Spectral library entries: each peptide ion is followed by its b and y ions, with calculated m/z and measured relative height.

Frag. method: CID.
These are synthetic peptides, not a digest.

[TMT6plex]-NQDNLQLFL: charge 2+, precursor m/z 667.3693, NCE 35
[279.170,39%] [y2]
[392.254,11%] [y3]
[472.272,7%] [b2]
[520.313,11%] [y4]
[587.299,29%] [b3]
[701.342,4%] [b4]
[814.426,14%] [b5]
[942.484,43%] [b6]
[1055.568,100%] [b7]

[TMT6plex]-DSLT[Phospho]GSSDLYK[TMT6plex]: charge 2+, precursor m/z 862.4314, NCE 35
[345.197,19%] [b1]
[376.276,34%] [y1]
[427.745,1%] [y5^2]
[432.229,9%] [b2]
[499.771,1%] [y7^2]
[539.339,11%] [y2]
[545.313,13%] [b3]
[590.278,1%] [y8^2]
[646.820,3%] [y9^2]
[652.423,50%] [y3]
[690.336,2%] [y10^2]
[726.327,8%] [b4]
[767.450,10%] [y4]
[783.349,14%] [b5]
[854.482,28%] [y5]
[870.381,1%] [b6]
[941.514,8%] [y6]
[957.413,2%] [b7]
[998.536,100%] [y7]
[1072.440,16%] [b8]
[1179.550,3%] [y8]
[1185.524,6%] [b9]
[1292.634,2%] [y9]
[1348.587,13%] [b10]
[1379.666,7%] [y10]

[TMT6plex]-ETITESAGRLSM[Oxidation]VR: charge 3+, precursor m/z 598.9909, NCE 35
[175.119,11%] [y1]
[274.187,5%] [y2]
[311.173,3%] [y5^2]
[359.213,14%] [b1]
[417.734,3%] [y7^2]
[421.223,7%] [y3]
[453.253,3%] [y8^2]
[460.260,18%] [b2]
[496.769,88%] [y9^2]
[508.255,16%] [y4]
[561.290,11%] [y10^2]
[573.345,49%] [b3]
[587.817,40%] [b9^2]
[611.814,11%] [y11^2]
[621.339,19%] [y5]
[644.359,7%] [b10^2]
[668.356,5%] [y12^2]
[674.392,38%] [b4]
[687.875,30%] [b11^2]
[718.880,29%] [y13^2]
[761.393,64%] [b12^2]
[803.435,100%] [b5]
[810.927,33%] [b13^2]
[834.461,1%] [y7]
[890.467,14%] [b6]
[961.504,5%] [b7]
[1018.525,4%] [b8]
[1174.627,1%] [b9]

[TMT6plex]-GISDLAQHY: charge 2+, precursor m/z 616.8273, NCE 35
[319.140,33%] [y2]
[400.276,2%] [b2]
[447.199,2%] [y3]
[518.236,10%] [y4]
[526.290,52%] [b8^2]
[602.335,44%] [b4]
[631.320,19%] [y5]
[715.419,14%] [b5]
[786.456,22%] [b6]
[833.379,1%] [y7]
[914.514,100%] [b7]

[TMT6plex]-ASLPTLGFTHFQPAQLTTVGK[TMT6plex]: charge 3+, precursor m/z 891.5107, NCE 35
[301.207,3%] [b1]
[376.276,18%] [y1]
[388.239,5%] [b2]
[433.297,25%] [y2]
[488.305,3%] [y7^2]
[501.323,11%] [b3]
[532.366,11%] [y3]
[572.350,3%] [y9^2]
[627.856,26%] [b10^2]
[633.413,3%] [y4]
[636.380,3%] [y10^2]
[699.424,11%] [b5]
[701.390,38%] [b11^2]
[709.914,18%] [y11^2]
[734.461,31%] [y5]
[765.419,3%] [b12^2]
[778.443,15%] [y12^2]
[812.508,15%] [b6]
[813.946,8%] [b13^2]
[828.967,13%] [y13^2]
[847.545,30%] [y6]
[849.464,21%] [b14^2]
[902.501,3%] [y14^2]
[913.494,13%] [b15^2]
[931.012,5%] [y15^2]
[970.036,15%] [b16^2]
[975.604,11%] [y7]
[987.554,5%] [y16^2]
[1016.598,18%] [b8]
[1020.559,8%] [b17^2]
[1038.078,3%] [y17^2]
[1046.641,8%] [y8]
[1071.083,5%] [b18^2]
[1117.646,25%] [b9]
[1120.617,10%] [b19^2]
[1143.146,7%] [y19^2]
[1143.693,100%] [y9]
[1149.128,8%] [b20^2]
[1186.662,7%] [y20^2]
[1254.704,13%] [b10]
[1271.752,20%] [y10]
[1401.773,5%] [b11]
[1418.820,11%] [y11]
[1529.831,8%] [b12]
[1555.879,2%] [y12]
[1626.884,5%] [b13]

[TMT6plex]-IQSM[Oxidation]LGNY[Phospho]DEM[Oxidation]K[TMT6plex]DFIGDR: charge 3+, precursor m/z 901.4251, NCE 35
[290.146,1%] [y2]
[343.254,13%] [b1]
[347.167,7%] [y3]
[361.677,1%] [y6^2]
[460.251,7%] [y4]
[471.313,12%] [b2]
[540.306,11%] [y7^2]
[558.345,9%] [b3]
[607.320,100%] [y5]
[613.824,15%] [y8^2]
[678.345,69%] [y9^2]
[705.380,11%] [b4]
[722.347,9%] [y6]
[818.464,15%] [b5]
[857.373,16%] [y11^2]
[875.486,34%] [b6]
[914.395,1%] [y12^2]
[942.905,9%] [y13^2]
[989.529,5%] [b7]
[990.964,12%] [b12^2]
[999.448,22%] [y14^2]
[1048.478,92%] [b13^2]
[1072.965,5%] [y15^2]
[1079.605,2%] [y7]
[1116.481,4%] [y16^2]
[1122.012,8%] [b14^2]
[1178.554,24%] [b15^2]
[1180.510,3%] [y17^2]
[1207.065,5%] [b16^2]
[1226.640,3%] [y8]
[1232.558,58%] [b8]
[1264.578,75%] [b17^2]
[1347.585,33%] [b9]
[1355.683,2%] [y9]
[1476.628,6%] [b10]

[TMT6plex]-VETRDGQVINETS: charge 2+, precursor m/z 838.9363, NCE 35
[329.239,8%] [b1]
[444.243,2%] [b6^2]
[450.183,1%] [y4]
[458.281,24%] [b2]
[508.272,13%] [b7^2]
[557.806,26%] [b8^2]
[559.329,4%] [b3]
[563.267,2%] [y5]
[614.348,29%] [b9^2]
[662.336,7%] [y6]
[671.370,39%] [b10^2]
[674.821,2%] [y12^2]
[715.430,7%] [b4]
[735.891,100%] [b11^2]
[786.415,63%] [b12^2]
[790.394,1%] [y7]
[887.478,4%] [b6]
[1015.537,10%] [b7]
[1114.605,16%] [b8]
[1118.544,4%] [y10]
[1219.591,27%] [y11]
[1227.689,20%] [b9]
[1341.732,4%] [b10]
[1348.634,13%] [y12]
[1470.775,2%] [b11]

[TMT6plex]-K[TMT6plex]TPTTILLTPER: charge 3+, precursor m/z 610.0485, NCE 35
[175.119,4%] [y1]
[294.218,4%] [b1^2]
[344.742,13%] [b2^2]
[401.214,6%] [y3]
[443.792,13%] [b4^2]
[471.785,8%] [y8^2]
[494.316,33%] [b5^2]
[502.262,11%] [y4]
[550.858,100%] [b6^2]
[587.428,5%] [b1]
[615.346,6%] [y5]
[663.942,57%] [b8^2]
[688.476,4%] [b2]
[714.466,37%] [b9^2]
[728.430,23%] [y6]
[827.513,11%] [b11^2]
[841.514,8%] [y7]
[942.562,8%] [y8]
[987.624,2%] [b5]
[1043.609,2%] [y9]
[1100.708,3%] [b6]
[1140.662,10%] [y10]
[1213.792,2%] [b7]
[1241.710,3%] [y11]
[1326.876,1%] [b8]

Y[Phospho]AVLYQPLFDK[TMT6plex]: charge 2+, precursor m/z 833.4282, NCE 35
[315.074,10%] [b2]
[376.276,18%] [y1]
[414.142,19%] [b3]
[488.787,1%] [y6^2]
[491.303,9%] [y2]
[527.227,13%] [b4]
[570.319,1%] [y7^2]
[626.861,5%] [y8^2]
[638.371,25%] [y3]
[676.395,8%] [y9^2]
[690.290,25%] [b5]
[711.913,2%] [y10^2]
[751.455,4%] [y4]
[818.348,44%] [b6]
[848.508,100%] [y5]
[915.401,1%] [b7]
[976.567,38%] [y6]
[1028.485,4%] [b8]
[1139.630,30%] [y7]
[1175.554,4%] [b9]
[1252.714,8%] [y8]
[1290.581,5%] [b10]

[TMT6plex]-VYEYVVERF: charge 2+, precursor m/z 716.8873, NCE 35
[322.187,32%] [y2]
[329.239,36%] [b1]
[451.230,5%] [y3]
[492.302,19%] [b2]
[550.298,10%] [y4]
[621.345,64%] [b3]
[634.348,93%] [b8^2]
[649.367,10%] [y5]
[784.408,57%] [b4]
[812.430,63%] [y6]
[883.476,97%] [b5]
[941.473,24%] [y7]
[982.545,61%] [b6]
[1104.536,100%] [y8]
[1111.587,59%] [b7]

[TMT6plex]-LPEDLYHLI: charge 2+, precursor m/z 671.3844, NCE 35
[245.186,1%] [y2]
[343.254,5%] [b1]
[382.245,7%] [y3]
[545.308,2%] [y4]
[549.295,100%] [b7^2]
[569.350,2%] [b3]
[605.837,37%] [b8^2]
[658.392,8%] [y5]
[684.377,15%] [b4]
[773.419,1%] [y6]
[797.461,10%] [b5]
[960.524,49%] [b6]
[999.515,7%] [y8]
[1097.583,4%] [b7]

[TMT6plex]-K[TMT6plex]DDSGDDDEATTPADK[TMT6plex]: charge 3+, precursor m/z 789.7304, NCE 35
[294.218,1%] [b1^2]
[330.200,6%] [y4^2]
[351.731,11%] [b2^2]
[376.276,22%] [y1]
[380.724,2%] [y5^2]
[409.245,32%] [b3^2]
[452.761,2%] [b4^2]
[481.271,1%] [b5^2]
[491.303,7%] [y2]
[538.785,40%] [b6^2]
[562.340,7%] [y3]
[587.428,3%] [b1]
[588.801,1%] [y9^2]
[596.298,46%] [b7^2]
[653.812,65%] [b8^2]
[659.393,100%] [y4]
[702.455,3%] [b2]
[703.828,1%] [y11^2]
[718.333,24%] [b9^2]
[753.852,28%] [b10^2]
[760.440,22%] [y5]
[804.375,16%] [b11^2]
[817.482,5%] [b3]
[833.368,10%] [y14^2]
[854.899,42%] [b12^2]
[861.488,17%] [y6]
[903.426,1%] [b13^2]
[932.525,9%] [y7]
[938.944,3%] [b14^2]
[996.458,22%] [b15^2]
[1061.568,13%] [y8]
[1076.562,1%] [b6]
[1176.595,9%] [y9]
[1191.589,2%] [b7]
[1291.621,7%] [y10]
[1306.616,1%] [b8]
[1435.659,2%] [b9]
[1506.696,2%] [b10]
[1550.702,5%] [y13]
[1607.744,1%] [b11]
[1665.729,2%] [y14]